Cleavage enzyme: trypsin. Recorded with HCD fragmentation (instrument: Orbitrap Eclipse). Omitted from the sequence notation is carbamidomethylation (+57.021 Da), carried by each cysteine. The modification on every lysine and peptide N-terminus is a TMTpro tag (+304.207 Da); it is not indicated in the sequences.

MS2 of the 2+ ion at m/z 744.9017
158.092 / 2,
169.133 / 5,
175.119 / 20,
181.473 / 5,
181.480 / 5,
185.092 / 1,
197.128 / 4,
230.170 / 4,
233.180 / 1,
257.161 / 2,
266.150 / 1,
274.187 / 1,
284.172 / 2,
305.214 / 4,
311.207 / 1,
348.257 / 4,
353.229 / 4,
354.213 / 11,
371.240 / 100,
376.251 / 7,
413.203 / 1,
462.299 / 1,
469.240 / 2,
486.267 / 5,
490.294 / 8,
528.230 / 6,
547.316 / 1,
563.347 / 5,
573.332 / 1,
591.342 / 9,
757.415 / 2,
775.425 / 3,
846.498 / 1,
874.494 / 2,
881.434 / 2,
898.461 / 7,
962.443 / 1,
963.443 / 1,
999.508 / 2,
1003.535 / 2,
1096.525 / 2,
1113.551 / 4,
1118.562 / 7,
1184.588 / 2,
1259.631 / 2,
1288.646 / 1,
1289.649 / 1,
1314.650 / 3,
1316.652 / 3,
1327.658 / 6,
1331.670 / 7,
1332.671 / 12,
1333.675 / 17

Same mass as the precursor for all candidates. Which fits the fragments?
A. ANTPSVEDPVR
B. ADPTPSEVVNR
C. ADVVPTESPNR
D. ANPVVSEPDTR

A. Tally of matched b and y ions: 14 for A, 3 for B, 3 for C and 5 for D.

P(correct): 0.99
Peak annotations: 158.092 (y1-17) | 169.133 (int. PV-28) | 175.119 (y1) | 185.092 (int. PS) | 197.128 (int. PV) | 257.161 (y2-17) | 274.187 (y2) | 305.214 (whole tag) | 348.257 (a1) | 353.229 (y3-18) | 354.213 (y3-17) | 371.240 (y3) | 376.251 (b1) | 413.203 (int. PSVE) | 462.299 (a2) | 469.240 (y4-17) | 486.267 (y4) | 490.294 (b2) | 528.230 (int. PSVED) | 563.347 (a3) | 573.332 (b3-18) | 591.342 (b3) | 757.415 (b5-18) | 775.425 (b5) | 846.498 (a6) | 874.494 (b6) | 881.434 (y8-17) | 898.461 (y8) | 999.508 (y9) | 1003.535 (b7) | 1096.525 (y10-17) | 1113.551 (y10) | 1118.562 (b8)